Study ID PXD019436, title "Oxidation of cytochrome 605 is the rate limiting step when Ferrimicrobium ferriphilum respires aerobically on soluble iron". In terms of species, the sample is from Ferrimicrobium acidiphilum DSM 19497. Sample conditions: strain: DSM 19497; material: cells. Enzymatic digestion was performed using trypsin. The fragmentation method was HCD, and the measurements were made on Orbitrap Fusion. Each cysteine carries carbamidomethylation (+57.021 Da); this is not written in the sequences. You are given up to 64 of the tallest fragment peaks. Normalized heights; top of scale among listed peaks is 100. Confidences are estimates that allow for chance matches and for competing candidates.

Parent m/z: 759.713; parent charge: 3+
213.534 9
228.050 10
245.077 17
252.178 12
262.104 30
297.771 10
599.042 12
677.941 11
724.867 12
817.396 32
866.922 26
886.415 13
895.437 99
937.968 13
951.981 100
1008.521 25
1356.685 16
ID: KLYDELRDN[Deamidated]LADEGVGLINE
How sure: favoured, 70%
Precursor neutral mass: 2276.117 Da
Explained peaks: y2-17 (245.077); y2 (262.104); b14^2 (817.396); b15^2 (866.922); b16^2 (895.437); b17^2 (951.981); b18^2 (1008.521)